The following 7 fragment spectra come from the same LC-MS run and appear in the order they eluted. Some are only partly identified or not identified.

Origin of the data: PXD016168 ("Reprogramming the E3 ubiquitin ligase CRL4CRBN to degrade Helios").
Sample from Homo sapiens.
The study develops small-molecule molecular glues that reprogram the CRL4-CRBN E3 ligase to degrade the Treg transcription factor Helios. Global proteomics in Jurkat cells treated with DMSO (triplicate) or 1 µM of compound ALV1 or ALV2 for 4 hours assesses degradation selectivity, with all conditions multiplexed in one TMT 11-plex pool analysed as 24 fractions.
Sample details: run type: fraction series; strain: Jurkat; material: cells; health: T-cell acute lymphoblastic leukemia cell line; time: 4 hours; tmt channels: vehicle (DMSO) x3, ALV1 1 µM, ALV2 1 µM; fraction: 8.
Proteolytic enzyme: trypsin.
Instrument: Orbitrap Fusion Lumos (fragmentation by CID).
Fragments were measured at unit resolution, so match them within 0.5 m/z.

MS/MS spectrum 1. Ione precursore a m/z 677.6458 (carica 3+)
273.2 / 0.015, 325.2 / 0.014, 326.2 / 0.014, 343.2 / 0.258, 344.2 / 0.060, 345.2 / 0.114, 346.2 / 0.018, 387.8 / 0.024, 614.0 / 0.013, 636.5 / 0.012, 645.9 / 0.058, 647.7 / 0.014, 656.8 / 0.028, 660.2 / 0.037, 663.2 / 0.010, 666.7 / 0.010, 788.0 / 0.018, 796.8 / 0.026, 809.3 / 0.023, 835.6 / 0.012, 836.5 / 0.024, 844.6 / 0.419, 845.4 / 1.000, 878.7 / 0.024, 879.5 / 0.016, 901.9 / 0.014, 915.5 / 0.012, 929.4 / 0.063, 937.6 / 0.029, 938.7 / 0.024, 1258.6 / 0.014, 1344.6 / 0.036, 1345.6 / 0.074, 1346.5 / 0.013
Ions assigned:
343.2: y3
387.8: y6(2+)
345.2: b1
878.7: b7
879.5: b7 iso1
Interpretation: (+229.16)-N(+0.98)GSFGGQYSEC(+57.02)RDPAR
ID confidence: moderate, 80%
Runners-up: none

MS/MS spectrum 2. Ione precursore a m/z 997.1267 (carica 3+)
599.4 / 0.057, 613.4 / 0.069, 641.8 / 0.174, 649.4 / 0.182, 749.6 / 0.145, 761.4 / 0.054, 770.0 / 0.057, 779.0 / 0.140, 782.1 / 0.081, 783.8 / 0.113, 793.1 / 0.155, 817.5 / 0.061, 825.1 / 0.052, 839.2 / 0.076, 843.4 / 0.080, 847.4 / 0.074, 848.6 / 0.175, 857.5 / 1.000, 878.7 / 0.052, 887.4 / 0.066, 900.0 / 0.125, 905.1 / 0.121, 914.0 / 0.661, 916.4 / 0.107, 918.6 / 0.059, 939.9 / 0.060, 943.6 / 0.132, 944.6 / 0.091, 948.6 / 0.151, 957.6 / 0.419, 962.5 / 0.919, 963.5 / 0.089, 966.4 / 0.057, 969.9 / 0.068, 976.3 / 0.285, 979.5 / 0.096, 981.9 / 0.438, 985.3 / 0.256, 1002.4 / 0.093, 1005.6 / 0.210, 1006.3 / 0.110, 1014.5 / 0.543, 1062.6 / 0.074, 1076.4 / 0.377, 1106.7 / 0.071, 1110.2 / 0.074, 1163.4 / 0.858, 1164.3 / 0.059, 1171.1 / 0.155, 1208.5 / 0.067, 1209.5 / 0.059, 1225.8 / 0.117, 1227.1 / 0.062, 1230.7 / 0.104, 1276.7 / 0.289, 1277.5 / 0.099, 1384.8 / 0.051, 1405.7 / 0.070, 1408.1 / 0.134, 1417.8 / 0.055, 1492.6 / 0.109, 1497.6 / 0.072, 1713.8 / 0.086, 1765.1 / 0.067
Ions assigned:
649.4: y5
962.5: y8
1076.4: y9
1163.4: y10
1276.7: y11
1405.7: y12
1492.6: y13
817.5: b5
918.6: b6
1005.6: b7
1062.6: b8
613.4: b9(2+)
641.8: b10(2+)
749.6: b12(2+)
793.1: b13(2+)
1713.8: b14
857.5: b14(2+)
914.0: b15(2+)
957.6: b16(2+)
1014.5: b17(2+)
1106.7: b19(2+)
1171.1: b20(2+)
1408.1: b24(2+)
761.4: y6-NH3
847.4: y7-H2O
848.6: b14-H2O(2+)
905.1: b15-H2O(2+)
948.6: b16-H2O(2+)
1225.8: y22(2+) or b9
963.5: y8 iso1
1164.3: y10 iso1
1277.5: y11 iso1
Interpretation: (+229.16)-RGPNYTSGYGTNSELSNPSETES(+27.99)ER
ID confidence: low, 55%
Runners-up: (+229.16)-RGPNYTSGYGTNSELSNPSET(+27.99)ESER (very low, 35%)

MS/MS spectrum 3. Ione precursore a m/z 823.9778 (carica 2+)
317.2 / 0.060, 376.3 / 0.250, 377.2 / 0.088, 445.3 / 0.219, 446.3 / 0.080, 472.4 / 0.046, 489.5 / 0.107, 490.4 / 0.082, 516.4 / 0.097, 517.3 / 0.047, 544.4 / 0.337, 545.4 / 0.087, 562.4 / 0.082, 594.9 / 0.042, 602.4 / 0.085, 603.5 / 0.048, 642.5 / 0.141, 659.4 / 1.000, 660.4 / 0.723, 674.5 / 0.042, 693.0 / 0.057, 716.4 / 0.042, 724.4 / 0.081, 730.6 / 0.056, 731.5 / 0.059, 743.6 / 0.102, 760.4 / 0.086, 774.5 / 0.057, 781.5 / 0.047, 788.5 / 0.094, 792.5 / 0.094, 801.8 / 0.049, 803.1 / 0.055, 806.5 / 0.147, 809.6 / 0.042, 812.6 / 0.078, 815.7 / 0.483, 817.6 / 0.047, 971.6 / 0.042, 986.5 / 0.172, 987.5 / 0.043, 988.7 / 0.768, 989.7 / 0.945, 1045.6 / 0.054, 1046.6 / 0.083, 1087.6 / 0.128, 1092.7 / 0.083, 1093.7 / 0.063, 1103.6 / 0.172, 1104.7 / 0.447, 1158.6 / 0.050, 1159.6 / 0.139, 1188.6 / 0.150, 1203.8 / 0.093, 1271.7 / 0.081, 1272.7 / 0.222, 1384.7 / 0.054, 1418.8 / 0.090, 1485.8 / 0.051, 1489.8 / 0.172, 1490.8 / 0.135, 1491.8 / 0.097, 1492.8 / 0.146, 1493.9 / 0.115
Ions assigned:
376.3: y1
489.5: y2
602.4: y3
730.6: y5
817.6: y6
988.7: y8
1103.6: y9
317.2: b1
445.3: b2
544.4: b3
659.4: b4
716.4: b5
1045.6: b9
1158.6: b10
1271.7: b11
472.4: y2-NH3
971.6: y8-NH3
642.5: b4-NH3
812.6: b6-H2O
516.4: a3
377.2: y1 iso1
446.3: b2 iso1
545.4: b3 iso1
Interpretation: (+229.16)-SQVN(+0.98)GNSGALIK(+229.16)
ID confidence: very high, 99%
Runners-up: none

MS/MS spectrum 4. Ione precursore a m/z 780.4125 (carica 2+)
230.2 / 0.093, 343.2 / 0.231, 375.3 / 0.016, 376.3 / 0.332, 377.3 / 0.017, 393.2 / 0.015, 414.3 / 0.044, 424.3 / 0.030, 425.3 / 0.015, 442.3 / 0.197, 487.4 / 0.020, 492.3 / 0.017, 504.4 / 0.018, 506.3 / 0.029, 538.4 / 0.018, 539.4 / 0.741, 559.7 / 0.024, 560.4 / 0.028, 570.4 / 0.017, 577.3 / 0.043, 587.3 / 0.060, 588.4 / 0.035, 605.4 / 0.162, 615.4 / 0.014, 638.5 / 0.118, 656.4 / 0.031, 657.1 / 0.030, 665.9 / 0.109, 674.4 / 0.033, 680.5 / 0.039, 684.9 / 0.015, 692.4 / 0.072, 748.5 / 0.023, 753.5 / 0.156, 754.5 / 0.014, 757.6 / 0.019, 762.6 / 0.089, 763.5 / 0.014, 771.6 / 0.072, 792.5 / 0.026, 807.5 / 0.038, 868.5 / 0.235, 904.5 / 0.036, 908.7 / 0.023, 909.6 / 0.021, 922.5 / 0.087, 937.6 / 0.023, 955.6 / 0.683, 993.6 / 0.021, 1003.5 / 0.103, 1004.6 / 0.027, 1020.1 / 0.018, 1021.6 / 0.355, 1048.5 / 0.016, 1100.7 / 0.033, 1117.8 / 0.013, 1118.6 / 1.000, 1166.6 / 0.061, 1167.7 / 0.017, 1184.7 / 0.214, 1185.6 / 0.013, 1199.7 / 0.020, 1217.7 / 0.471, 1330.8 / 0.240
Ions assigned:
376.3: y1
539.4: y2
638.5: y3
753.5: y4
868.5: y5
955.6: y6
1118.6: y7
1217.7: y8
1330.8: y9
665.9: y9(2+)
230.2: b2
343.2: b3
442.3: b4
605.4: b5
692.4: b6
807.5: b7
922.5: b8
1021.6: b9
1184.7: b10
937.6: y6-H2O
1100.7: y7-H2O
1199.7: y8-H2O
657.1: y9-H2O(2+)
424.3: b4-H2O
587.3: b5-H2O
674.4: b6-H2O
904.5: b8-H2O
1003.5: b9-H2O
1166.6: b10-H2O
414.3: a4
577.3: a5
993.6: a9
771.6: precursor-H2O(2+)
377.3: y1 iso1
754.5: y4 iso1
1185.6: b10 iso1
Interpretation: TQIVYSDDVYK(+229.16)
ID confidence: very high, 99%
Runners-up: none

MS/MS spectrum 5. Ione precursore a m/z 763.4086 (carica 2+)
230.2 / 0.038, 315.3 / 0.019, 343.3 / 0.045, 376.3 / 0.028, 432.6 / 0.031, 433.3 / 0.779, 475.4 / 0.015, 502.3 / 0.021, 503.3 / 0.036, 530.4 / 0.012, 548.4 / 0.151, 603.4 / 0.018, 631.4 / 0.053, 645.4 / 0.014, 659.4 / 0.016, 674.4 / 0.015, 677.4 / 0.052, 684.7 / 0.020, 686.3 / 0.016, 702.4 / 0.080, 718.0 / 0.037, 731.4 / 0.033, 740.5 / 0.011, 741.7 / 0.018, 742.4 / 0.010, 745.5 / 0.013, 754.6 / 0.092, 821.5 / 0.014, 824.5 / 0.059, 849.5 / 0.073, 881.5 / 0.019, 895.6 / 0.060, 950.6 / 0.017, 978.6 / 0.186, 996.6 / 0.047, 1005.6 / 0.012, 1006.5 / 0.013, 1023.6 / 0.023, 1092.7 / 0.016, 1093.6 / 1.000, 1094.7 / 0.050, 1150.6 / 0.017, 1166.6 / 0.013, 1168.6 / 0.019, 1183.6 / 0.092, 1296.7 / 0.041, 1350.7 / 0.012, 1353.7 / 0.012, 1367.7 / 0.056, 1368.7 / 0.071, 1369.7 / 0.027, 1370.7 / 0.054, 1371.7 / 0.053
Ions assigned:
376.3: y1
433.3: y2
548.4: y3
677.4: y4
824.5: y5
895.6: y6
1023.6: y7
1183.6: y8
343.3: b1
631.4: b3
702.4: b4
849.5: b5
978.6: b6
1093.6: b7
1150.6: b8
315.3: a1
475.4: a2
603.4: a3
754.6: precursor-H2O(2+)
1094.7: b7 iso1
Interpretation: (+229.16)-LC(+57.02)QAFEN(+0.98)GK(+229.16)
ID confidence: very high, 99%
Runners-up: none

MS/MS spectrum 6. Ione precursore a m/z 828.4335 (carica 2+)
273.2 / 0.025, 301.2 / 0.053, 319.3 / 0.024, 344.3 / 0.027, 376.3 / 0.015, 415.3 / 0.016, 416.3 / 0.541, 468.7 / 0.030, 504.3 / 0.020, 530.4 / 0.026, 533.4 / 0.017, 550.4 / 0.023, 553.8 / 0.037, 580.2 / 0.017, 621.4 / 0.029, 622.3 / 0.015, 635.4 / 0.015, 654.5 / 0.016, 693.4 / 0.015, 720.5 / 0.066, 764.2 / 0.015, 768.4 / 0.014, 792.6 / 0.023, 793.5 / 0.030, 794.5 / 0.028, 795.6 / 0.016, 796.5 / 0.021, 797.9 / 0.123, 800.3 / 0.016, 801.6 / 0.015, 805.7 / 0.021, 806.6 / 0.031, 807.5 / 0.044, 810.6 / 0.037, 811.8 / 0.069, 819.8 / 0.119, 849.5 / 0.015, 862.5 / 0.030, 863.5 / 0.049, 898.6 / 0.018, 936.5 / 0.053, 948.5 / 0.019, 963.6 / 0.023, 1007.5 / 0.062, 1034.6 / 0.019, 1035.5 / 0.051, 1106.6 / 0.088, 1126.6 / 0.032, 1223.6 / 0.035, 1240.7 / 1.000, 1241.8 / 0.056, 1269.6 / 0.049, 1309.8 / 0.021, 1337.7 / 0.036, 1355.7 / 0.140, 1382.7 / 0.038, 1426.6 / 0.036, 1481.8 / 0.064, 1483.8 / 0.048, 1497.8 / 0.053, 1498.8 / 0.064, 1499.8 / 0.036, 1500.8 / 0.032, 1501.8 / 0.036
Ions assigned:
550.4: y4
720.5: y6
963.6: y8
1126.6: y9
1240.7: y10
1355.7: y11
301.2: b1
416.3: b2
530.4: b3
693.4: b4
807.5: b5
936.5: b6
1007.5: b7
1106.6: b8
1269.6: b9
1382.7: b10
1481.8: b11
1223.6: y10-NH3
1337.7: y11-H2O
273.2: a1
819.8: precursor-H2O(2+)
1241.8: y10 iso1
Interpretation: (+229.16)-AN(+0.98)NYNEAVYLVR
ID confidence: moderate, 65%
Runners-up: (+229.16)-ANN(+0.98)YNEAVYLVR (very low, 35%)

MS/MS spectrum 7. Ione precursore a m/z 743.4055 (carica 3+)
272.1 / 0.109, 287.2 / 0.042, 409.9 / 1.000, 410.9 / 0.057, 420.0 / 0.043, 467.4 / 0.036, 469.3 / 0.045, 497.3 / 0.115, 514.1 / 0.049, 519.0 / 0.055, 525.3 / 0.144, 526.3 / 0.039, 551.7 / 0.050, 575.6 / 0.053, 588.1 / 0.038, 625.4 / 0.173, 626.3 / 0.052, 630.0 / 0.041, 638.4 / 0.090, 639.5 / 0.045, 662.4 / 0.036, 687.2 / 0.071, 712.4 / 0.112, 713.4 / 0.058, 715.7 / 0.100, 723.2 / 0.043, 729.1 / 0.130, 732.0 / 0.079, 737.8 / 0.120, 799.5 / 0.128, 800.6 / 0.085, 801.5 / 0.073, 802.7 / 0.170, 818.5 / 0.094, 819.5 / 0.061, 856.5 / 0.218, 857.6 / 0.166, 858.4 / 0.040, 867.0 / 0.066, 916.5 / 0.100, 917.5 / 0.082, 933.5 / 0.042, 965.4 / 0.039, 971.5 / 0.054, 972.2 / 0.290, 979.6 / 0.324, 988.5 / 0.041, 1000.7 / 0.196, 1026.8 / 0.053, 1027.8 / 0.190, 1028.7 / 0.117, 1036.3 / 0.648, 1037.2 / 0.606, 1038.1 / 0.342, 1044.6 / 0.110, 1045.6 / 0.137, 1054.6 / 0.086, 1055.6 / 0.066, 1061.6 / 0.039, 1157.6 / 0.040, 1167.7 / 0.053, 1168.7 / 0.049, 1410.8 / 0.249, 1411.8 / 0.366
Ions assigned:
272.1: y2
818.5: y6
409.9: y6(2+)
933.5: y7
467.4: y7(2+)
1061.6: y8
588.1: y9(2+)
687.2: y11(2+)
715.7: y12(2+)
802.7: y14(2+)
971.5: y17(2+)
287.2: b1
497.3: b3
625.4: b4
712.4: b5
799.5: b6
856.5: b7
1054.6: b9
1167.7: b10
1410.8: b12
1027.8: b17(2+)
525.3: y4-NH3
916.5: y7-NH3
1044.6: y8-NH3
1157.6: y9-NH3
519.0: b9-H2O(2+)
469.3: a3
638.4: y10(2+) or y5-NH3
737.8: precursor-H2O(3+)
526.3: y4-NH3 iso1
626.3: b4 iso1
713.4: b5 iso1
800.6: b6 iso1
819.5: y6 iso1
1055.6: b9 iso1
1168.7: b10 iso1
Interpretation: (+229.16)-GPIQSSGPTIQDYLNRPR
ID confidence: very high, 99%
Runners-up: none